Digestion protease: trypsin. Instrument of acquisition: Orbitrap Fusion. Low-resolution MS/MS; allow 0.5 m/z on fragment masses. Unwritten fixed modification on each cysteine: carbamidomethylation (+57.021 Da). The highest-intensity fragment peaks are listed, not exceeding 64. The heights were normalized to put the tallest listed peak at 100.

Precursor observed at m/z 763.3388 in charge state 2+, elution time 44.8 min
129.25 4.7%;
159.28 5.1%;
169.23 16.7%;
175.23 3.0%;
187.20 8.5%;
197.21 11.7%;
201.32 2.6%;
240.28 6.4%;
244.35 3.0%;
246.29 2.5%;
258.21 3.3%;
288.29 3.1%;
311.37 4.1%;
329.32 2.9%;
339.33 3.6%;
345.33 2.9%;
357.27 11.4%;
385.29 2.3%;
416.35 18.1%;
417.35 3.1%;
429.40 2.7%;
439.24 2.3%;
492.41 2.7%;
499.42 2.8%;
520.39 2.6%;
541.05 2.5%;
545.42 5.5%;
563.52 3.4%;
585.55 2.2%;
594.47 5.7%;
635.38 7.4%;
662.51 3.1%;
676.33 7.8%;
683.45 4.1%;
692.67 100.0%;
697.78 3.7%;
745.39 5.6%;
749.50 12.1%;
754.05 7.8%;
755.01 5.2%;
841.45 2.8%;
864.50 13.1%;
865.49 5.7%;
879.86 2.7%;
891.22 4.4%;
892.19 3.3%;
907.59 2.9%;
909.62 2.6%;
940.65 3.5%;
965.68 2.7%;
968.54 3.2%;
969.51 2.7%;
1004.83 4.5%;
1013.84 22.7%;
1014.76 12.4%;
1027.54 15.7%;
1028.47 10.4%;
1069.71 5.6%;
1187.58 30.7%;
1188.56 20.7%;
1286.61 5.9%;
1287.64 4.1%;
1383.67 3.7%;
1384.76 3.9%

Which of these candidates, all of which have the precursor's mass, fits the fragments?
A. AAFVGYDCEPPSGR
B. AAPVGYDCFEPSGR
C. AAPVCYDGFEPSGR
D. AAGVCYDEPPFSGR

(C)

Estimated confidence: almost certain, 99%
Peak assignments: 175.23 is y1 | 416.35 is y4 | 545.42 is y5 | 749.50 is y7 | 864.50 is y8 | 1027.54 is y9 | 1187.58 is y10 | 594.47 is y10++ | 1286.61 is y11 | 1383.67 is y12 | 692.67 is y12++ | 240.28 is b3 | 339.33 is b4 | 499.42 is b5 | 662.51 is b6 | 311.37 is a4 | 417.35 is y4 13C | 865.49 is y8 13C | 1028.47 is y9 13C | 1188.56 is y10 13C | 1287.64 is y11 13C | 1384.76 is y12 13C